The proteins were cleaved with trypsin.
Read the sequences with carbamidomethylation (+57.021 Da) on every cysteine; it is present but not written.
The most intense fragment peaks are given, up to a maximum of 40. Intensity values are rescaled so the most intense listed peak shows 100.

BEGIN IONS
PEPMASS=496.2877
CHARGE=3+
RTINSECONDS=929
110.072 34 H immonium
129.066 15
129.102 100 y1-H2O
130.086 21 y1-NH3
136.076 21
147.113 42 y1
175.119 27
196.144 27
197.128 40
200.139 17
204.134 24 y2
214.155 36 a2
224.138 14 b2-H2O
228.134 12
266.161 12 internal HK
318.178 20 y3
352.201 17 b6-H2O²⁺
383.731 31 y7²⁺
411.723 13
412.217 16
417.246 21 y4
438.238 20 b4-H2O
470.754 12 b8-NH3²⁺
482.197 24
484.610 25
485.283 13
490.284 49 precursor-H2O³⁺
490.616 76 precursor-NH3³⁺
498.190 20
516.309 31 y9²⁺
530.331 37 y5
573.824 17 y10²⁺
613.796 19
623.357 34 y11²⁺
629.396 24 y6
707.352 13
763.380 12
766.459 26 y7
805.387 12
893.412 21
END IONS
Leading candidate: QIVDHKHVLVNGK
Confidence in the match: very high, 99%
Modified residues: none
Molecular formula: C66H111N21O18
Calculated monoisotopic mass: 1485.8416 Da
Mass error: -0.2 ppm
Matched intensity: 67%
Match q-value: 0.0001